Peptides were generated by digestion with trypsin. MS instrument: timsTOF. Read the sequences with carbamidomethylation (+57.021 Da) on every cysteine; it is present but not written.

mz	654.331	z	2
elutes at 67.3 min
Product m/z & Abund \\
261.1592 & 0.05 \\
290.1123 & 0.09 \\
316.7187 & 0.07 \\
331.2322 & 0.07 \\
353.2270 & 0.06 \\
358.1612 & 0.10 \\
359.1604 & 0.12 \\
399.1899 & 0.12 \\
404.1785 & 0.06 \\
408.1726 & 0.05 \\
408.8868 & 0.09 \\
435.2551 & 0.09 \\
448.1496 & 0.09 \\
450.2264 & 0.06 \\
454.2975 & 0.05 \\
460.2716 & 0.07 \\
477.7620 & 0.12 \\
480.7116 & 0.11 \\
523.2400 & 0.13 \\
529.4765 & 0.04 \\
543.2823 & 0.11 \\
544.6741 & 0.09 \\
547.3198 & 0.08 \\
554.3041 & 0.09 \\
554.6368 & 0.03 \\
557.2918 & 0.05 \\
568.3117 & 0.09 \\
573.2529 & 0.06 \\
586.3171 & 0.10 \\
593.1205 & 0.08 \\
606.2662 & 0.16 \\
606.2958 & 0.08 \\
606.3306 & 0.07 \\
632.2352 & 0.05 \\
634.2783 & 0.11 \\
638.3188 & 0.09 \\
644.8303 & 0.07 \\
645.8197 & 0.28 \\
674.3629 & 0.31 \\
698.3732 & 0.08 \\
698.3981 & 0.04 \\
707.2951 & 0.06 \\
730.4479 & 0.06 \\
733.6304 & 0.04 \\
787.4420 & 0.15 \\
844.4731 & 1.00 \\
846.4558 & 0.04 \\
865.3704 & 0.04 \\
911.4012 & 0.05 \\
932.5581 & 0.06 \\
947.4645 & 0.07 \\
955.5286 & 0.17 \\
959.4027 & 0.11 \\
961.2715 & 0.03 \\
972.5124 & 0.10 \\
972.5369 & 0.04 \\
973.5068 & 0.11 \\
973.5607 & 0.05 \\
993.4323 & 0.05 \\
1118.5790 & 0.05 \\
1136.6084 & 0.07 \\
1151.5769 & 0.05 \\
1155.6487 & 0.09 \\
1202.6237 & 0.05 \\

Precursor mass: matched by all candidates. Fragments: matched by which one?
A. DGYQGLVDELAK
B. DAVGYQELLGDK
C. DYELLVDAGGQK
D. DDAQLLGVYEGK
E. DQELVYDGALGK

A - DGYQGLVDELAK.

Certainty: secure
Peak assignments: 844.47 -> y8, 674.36 -> y6, 645.82 -> parent-NH3^2, 787.44 -> y7, 477.76 -> y9-H2O^2, 634.28 -> b6, 959.40 -> b9-H2O, 358.16 -> int DEL, 568.31 -> y10^2, 331.23 -> y3, 460.27 -> y4, 1118.58 -> y10-NH3, 557.29 -> y5-H2O, 972.54 -> y9